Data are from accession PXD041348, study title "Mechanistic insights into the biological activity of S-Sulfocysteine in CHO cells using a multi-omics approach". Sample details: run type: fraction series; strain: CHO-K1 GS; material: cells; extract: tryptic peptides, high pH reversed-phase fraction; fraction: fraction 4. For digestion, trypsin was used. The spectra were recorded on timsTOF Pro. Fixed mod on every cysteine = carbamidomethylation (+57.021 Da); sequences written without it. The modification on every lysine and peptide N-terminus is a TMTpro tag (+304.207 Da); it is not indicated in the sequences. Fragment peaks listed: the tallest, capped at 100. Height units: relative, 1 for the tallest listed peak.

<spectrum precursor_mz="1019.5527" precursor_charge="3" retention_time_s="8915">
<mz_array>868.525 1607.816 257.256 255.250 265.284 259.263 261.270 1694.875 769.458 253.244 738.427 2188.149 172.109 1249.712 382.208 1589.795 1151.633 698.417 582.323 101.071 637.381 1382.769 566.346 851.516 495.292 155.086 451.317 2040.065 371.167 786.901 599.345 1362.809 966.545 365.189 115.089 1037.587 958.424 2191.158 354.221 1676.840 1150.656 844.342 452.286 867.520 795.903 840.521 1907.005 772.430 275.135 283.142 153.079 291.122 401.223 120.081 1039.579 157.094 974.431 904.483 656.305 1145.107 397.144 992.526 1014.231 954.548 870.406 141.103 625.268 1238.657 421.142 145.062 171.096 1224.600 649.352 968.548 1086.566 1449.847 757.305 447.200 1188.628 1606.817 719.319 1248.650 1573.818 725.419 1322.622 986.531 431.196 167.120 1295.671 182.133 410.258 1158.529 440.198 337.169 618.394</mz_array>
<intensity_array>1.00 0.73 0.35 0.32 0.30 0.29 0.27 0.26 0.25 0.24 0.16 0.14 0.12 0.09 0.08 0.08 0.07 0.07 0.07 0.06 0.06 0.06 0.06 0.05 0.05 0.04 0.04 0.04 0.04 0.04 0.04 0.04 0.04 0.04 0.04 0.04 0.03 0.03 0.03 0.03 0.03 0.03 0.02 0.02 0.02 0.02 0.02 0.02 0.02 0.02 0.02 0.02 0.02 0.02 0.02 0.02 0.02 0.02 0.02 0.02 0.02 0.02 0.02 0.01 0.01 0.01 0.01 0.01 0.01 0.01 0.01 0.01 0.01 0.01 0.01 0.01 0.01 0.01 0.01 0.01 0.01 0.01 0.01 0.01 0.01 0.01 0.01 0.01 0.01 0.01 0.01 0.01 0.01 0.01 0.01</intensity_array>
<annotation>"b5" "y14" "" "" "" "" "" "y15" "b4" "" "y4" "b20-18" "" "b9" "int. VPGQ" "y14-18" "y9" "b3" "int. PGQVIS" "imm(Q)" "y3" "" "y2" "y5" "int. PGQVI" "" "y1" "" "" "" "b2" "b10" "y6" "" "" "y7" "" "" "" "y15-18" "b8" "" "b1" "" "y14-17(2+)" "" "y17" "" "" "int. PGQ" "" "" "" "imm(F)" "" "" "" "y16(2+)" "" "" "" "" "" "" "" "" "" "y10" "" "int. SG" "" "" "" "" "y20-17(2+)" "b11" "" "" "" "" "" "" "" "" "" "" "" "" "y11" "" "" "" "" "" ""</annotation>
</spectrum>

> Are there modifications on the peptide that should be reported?
No, none.

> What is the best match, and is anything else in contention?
{"FFVAVPGQVISPQSGSGGADLTADK": "99%"}

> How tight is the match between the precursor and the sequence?
Compared with the calculated m/z (1019.5565), the error amounts to -3.7 ppm.

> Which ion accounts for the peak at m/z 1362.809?
m/z: 1362.809 | Ion: b10 | Description: the first 10 residues (FFVAVPGQVI), charge 1+

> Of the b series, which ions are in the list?
b1, b2, b3, b4, b5, b8, b9, b10 and b11.

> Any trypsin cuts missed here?
Missed cleavages: none.